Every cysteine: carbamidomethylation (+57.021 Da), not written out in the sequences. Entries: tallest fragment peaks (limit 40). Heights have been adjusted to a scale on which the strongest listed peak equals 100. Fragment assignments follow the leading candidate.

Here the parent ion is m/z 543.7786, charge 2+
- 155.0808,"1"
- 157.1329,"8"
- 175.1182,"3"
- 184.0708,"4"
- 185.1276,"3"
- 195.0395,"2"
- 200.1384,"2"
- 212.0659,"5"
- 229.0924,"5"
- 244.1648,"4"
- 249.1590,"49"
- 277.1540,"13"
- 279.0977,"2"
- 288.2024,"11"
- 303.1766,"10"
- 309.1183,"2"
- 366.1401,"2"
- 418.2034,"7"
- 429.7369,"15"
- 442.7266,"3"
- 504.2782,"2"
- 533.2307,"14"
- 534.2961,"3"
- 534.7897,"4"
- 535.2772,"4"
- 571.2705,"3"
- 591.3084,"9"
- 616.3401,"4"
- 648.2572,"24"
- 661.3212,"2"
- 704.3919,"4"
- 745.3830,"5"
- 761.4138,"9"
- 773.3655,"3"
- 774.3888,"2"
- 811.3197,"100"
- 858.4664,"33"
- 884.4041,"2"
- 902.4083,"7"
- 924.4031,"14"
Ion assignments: 175.1182 is y1 +R | 288.2024 is y2 +L | 504.2782 is y4 +TD | 591.3084 is y5 +S | 704.3919 is y6 +L | 761.4138 is y7 +G | 858.4664 is y8 +P | 429.7369 is y8^2+ | 229.0924 is b2 +NN | 212.0659 is b2-17 | 309.1183 is b3-17 | 366.1401 is b4-17 | 571.2705 is int(PGLSTD)
Likeliest peptide: NNPGLSTDLR 99%
Elemental formula: C44H75N15O17 | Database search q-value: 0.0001 | From protein: Phosphatidylinositol 3-kinase VPS34 (VPS34, P22543) | Species: Saccharomyces cerevisiae | Order taken from the database: T7-D8

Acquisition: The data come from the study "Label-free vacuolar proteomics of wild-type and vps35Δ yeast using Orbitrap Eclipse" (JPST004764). Material from Saccharomyces cerevisiae was analysed. Cleaved with trypsin. MS2 spectra: HCD, acquired on Orbitrap Eclipse.